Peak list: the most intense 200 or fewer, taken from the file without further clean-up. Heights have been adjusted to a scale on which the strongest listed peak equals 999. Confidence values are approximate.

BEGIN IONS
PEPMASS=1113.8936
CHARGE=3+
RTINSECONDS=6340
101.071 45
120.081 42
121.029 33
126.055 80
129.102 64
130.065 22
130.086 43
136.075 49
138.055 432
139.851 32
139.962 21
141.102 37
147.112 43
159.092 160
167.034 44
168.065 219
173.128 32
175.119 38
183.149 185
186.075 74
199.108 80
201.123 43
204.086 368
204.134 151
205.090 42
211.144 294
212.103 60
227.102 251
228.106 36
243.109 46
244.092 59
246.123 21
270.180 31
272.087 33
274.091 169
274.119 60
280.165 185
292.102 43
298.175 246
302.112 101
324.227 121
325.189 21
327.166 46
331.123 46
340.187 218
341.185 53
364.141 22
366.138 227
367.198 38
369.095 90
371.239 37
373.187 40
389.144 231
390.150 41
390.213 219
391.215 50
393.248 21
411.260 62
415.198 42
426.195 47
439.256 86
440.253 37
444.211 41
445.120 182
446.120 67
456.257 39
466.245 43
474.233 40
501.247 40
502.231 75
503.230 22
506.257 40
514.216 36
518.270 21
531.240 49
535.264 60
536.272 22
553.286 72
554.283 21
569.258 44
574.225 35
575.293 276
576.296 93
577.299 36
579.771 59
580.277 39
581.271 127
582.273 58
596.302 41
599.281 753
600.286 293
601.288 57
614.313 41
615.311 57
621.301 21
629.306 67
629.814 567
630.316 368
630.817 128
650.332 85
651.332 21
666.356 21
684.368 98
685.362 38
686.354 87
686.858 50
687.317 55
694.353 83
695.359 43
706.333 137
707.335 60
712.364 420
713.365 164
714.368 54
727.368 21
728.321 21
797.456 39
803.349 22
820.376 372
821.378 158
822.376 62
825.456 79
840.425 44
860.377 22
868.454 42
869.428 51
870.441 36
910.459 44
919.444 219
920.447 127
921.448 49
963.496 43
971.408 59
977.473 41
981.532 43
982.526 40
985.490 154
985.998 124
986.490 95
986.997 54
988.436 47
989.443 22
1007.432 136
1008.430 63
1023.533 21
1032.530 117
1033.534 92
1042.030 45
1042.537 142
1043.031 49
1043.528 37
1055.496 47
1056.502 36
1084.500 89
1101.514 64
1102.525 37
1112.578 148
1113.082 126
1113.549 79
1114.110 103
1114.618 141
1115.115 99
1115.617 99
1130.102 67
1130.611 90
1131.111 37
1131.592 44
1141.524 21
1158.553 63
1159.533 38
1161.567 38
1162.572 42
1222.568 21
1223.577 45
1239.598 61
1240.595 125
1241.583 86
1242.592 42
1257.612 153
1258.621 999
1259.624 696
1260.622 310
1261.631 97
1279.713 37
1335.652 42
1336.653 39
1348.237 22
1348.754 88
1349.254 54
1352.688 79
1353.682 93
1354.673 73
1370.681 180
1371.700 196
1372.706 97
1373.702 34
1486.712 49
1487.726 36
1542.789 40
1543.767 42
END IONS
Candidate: unidentified
Measured neutral mass: 3338.659 Da

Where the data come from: Sample species: Homo sapiens. Sample details: material: blood plasma; clinical group: intubated premature infant with lung injury. Digestion protease: trypsin. MS/MS on Q Exactive, fragmentation by HCD.